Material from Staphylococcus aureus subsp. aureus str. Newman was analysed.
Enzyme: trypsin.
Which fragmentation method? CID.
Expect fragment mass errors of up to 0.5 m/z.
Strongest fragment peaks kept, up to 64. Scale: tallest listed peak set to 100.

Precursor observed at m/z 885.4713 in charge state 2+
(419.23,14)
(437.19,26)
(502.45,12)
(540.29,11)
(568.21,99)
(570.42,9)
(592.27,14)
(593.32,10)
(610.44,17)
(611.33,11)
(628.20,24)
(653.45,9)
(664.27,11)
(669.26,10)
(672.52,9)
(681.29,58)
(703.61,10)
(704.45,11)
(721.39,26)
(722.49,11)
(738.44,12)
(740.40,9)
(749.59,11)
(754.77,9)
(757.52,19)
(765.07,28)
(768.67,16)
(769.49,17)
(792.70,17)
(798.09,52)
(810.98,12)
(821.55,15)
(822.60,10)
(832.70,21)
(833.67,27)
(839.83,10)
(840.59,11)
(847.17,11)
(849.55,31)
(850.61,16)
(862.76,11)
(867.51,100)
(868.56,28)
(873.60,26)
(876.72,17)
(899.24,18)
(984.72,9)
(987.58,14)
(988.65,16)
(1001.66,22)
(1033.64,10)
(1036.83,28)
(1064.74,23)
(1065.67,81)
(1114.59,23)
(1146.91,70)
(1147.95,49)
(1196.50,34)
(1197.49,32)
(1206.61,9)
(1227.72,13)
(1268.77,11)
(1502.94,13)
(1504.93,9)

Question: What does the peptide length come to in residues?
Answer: 14 residues in total.

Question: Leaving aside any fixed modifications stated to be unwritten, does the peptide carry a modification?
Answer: Yes, it carries a heavy SILAC label on K1 and a heavy SILAC label on K14.

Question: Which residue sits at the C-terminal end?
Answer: Lysine, written K.

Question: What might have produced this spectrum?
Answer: K(+8)ENYLLQQQDAYIK(+8)
Est. probability: 98%

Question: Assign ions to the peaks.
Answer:
* 502.45 = y4
* 769.49 = b6
* 873.60 = y7
* 876.72 = parent-H2O^2
* 1001.66 = y8
* 1114.59 = y9
* 1227.72 = y10
* 1268.77 = b10
* 1502.94 = b12
* 1504.93 = y12

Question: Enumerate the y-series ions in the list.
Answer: y4, y7, y8, y9, y10 and y12.